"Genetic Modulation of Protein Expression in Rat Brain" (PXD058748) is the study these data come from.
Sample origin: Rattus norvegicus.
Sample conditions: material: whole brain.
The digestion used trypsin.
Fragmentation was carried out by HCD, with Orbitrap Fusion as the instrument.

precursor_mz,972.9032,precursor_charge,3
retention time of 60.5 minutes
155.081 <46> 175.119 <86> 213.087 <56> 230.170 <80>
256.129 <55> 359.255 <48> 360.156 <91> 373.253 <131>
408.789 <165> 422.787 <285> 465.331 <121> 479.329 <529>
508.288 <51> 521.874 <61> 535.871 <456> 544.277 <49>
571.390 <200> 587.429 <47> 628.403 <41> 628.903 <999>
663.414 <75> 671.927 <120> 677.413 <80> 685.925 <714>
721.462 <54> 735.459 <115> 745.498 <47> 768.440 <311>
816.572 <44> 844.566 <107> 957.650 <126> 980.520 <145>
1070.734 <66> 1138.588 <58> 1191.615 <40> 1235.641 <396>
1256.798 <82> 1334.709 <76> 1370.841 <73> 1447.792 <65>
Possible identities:
1) [+229.1629]-K[+229.1629]GTVLLADNVIVPGTPDFLAYVR	99%
Modified residues: a TMT 6/10/11-plex tag on the N-terminus and a TMT 6/10/11-plex tag on K1 | Molecular formula: C130[13C]8H224N30[15N]2O36 | Calculated mass: 2915.6890 Da | Mass error: -0.4 ppm | Share of listed intensity explained: 89% | Bond coverage: 16 of 22 | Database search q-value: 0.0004 | Residues the ladder does not order: G2-T3, G14-T15, P16-D17, F18-L19, A20-V22
Matched peaks:
155.081 <46> [int. PG] 175.119 <86> [y1] 213.087 <56> [int. PD] 230.170 <80> [tag ion]
256.129 <55> [int. PGT] 359.255 <48> [?] 360.156 <91> [int. PDF] 373.253 <131> [b3^2]
408.789 <165> [?] 422.787 <285> [b4^2] 465.331 <121> [?] 479.329 <529> [b5^2]
508.288 <51> [y4] 521.874 <61> [?] 535.871 <456> [b6^2] 544.277 <49> [int. PDFLA]
571.390 <200> [b7^2] 587.429 <47> [b1] 628.403 <41> [?] 628.903 <999> [b8^2]
663.414 <75> [?] 671.927 <120> [?] 677.413 <80> [b9-NH3^2] 685.925 <714> [b9^2]
721.462 <54> [?] 735.459 <115> [b10^2] 745.498 <47> [b3] 768.440 <311> [y6]
816.572 <44> [a4] 844.566 <107> [b4] 957.650 <126> [b5] 980.520 <145> [y8]
1070.734 <66> [b6] 1138.588 <58> [y10] 1191.615 <40> [?] 1235.641 <396> [y11]
1256.798 <82> [b8] 1334.709 <76> [y12] 1370.841 <73> [b9] 1447.792 <65> [y13]